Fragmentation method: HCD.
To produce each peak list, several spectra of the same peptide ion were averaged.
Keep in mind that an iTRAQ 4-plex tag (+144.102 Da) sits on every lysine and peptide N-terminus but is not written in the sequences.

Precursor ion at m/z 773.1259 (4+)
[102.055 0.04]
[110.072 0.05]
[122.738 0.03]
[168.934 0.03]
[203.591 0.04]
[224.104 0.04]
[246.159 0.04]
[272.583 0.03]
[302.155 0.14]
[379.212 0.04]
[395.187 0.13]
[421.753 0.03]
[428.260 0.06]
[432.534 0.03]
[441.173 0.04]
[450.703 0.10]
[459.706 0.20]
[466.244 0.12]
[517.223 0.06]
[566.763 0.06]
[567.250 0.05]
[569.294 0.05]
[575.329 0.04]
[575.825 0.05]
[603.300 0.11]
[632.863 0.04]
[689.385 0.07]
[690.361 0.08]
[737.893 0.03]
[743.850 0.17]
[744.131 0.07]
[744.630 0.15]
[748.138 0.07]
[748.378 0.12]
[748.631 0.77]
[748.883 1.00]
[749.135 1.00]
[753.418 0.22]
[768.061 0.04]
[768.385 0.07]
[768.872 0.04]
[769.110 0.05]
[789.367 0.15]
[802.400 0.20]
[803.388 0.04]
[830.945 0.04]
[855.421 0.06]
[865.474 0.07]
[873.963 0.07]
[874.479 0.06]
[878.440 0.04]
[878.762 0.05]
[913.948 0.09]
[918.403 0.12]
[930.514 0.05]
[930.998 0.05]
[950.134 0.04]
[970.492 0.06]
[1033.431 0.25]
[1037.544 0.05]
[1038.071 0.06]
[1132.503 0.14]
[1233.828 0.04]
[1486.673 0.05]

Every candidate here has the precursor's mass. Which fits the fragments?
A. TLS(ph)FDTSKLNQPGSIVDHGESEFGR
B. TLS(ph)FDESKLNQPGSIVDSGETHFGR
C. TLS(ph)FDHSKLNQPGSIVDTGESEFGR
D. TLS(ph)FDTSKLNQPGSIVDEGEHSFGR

TLS(ph)FDTSKLNQPGSIVDEGEHSFGR (D). Tally of matched b and y ions: 14 for A, 5 for B, 5 for C and 18 for D.

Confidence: fairly high
Runners-up: T(ph)LSFDTSKLNQPGSIVDEGEHSFGR (very low)
Fragment matches (first sequence): 379.21 y3 | 466.24 y4 | 603.30 y5 | 302.16 y5^2+ | 789.37 y7 | 395.19 y7^2+ | 918.40 y8 | 459.71 y8^2+ | 1033.43 y9 | 517.22 y9^2+ | 1132.50 y10 | 566.76 y10^2+ | 1486.67 y14 | 743.85 y14^2+ | 768.06 y20^3+ | 855.42 y22^3+ | 246.16 b1 | 802.40 b11^2+ | 450.70 y8-18^2+ | 428.26 b3-98 | 575.33 b4-98 | 690.36 b5-98 | 878.44 b7-98 | 575.83 b8-98^2+ | 689.39 b10-98^2+ | 753.42 b11-98^2+ | 873.96 b14-98^2+ | 913.95 b14-18^2+ | 930.51 b15-98^2+ | 970.49 b15-18^2+ | 1037.54 b17-98^2+ | 748.63 precursor-98^4+ | 768.87 precursor-17^4+ | 569.29 internal PGSIVD | 102.06 imm(E) | 110.07 imm(H) | 748.88 precursor-98^4+ M+1 | 749.14 precursor-98^4+ M+2 | 768.39 y20^3+ M+1 | 769.11 precursor-17^4+ M+1 | 874.48 b14-98^2+ M+1